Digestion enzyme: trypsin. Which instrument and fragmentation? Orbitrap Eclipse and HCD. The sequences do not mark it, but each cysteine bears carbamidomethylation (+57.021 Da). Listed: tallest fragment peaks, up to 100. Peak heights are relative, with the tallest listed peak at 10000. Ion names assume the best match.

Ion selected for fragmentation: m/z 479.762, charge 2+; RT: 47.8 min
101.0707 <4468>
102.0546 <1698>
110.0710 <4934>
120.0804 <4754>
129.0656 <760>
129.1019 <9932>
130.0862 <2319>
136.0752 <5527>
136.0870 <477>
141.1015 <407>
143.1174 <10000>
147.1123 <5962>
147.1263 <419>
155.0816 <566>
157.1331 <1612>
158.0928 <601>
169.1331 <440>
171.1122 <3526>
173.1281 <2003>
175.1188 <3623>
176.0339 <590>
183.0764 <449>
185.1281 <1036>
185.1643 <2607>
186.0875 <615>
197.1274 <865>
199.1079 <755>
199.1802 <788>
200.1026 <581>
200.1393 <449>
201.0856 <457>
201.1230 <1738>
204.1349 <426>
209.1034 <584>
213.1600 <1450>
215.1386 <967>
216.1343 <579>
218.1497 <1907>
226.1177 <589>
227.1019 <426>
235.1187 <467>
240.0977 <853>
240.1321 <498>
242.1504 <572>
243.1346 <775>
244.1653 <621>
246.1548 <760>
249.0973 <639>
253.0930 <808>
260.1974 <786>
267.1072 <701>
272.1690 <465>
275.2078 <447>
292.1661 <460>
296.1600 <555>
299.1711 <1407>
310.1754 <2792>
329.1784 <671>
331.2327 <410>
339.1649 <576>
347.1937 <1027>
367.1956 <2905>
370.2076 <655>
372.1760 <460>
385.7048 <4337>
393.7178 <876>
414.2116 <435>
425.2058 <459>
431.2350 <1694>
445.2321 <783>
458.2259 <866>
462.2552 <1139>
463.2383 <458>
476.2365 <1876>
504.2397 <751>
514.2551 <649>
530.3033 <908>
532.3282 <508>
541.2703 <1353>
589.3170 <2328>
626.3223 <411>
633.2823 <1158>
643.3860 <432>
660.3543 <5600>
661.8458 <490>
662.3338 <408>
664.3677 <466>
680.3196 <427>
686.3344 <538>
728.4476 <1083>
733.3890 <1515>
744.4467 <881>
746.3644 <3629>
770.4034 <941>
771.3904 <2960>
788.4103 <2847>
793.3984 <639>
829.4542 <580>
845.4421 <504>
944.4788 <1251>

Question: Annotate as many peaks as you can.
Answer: 101.0707 = Imm-Q | 102.0546 = Imm-E | 129.1019 = y1-H2O | 130.0862 = y1-NH3 | 143.1174 = a2 | 147.1123 = y1 | 171.1122 = b2 | 200.1393 = y2-H2O | 201.1230 = y2-NH3 | 218.1497 = y2 | 299.1711 = b3 | 329.1784 = y3-H2O | 347.1937 = y3 | 370.2076 = b4 | 372.1760 = internal LEE | 385.7048 = y7-H2O^2+ | 458.2259 = y4-H2O | 476.2365 = y4 | 589.3170 = y5 | 660.3543 = y6 | 770.4034 = y7-H2O | 771.3904 = y7-NH3 | 788.4103 = y7

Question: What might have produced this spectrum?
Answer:
1. GLQALEEAK: very strong

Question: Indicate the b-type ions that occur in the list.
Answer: b2, b3 and b4.

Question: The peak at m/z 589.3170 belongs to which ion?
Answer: That's y5 at m/z 589.3170, in other words the last 5 residues (LEEAK), charge 1+.

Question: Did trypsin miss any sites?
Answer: No site was missed.